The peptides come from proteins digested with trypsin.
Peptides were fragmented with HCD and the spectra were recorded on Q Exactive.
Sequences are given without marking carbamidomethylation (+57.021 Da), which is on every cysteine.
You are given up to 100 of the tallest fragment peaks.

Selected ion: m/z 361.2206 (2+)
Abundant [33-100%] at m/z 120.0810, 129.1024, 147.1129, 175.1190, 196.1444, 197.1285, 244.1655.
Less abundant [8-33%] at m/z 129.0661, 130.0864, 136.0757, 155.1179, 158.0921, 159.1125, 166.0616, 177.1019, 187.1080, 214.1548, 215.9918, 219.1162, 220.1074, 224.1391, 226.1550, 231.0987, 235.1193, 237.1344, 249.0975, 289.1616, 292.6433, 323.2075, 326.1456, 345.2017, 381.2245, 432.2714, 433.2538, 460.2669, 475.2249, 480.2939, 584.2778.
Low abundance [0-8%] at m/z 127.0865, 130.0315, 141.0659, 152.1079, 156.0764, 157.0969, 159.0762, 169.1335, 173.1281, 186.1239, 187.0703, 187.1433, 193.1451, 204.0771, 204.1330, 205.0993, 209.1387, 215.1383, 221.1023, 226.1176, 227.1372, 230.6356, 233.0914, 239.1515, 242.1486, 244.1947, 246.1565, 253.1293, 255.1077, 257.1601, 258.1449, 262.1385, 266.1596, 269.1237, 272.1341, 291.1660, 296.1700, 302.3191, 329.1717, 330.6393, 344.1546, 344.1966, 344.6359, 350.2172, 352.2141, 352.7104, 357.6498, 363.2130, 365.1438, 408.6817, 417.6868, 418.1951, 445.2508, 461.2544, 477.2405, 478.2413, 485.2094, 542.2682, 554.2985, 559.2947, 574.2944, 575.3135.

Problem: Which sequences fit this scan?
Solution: GALVHPK
Conf.: 95%

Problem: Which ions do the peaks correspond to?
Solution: y1 147.1129 | y2 244.1655 | y3 381.2245 | y4 480.2939 | b2 129.0661 | b3 242.1486 | y1-H2O 129.1024 | y1-NH3 130.0864 | y2-H2O 226.1550 | y2-NH3 227.1372 | y3-H2O 363.2130 | b3-H2O 224.1391 | b4-H2O 323.2075 | b5-H2O 460.2669 | b5-H2O++ 230.6356 | a3 214.1548 | p-H2O++ 352.2141 | p-NH3++ 352.7104 | internal LVH 350.2172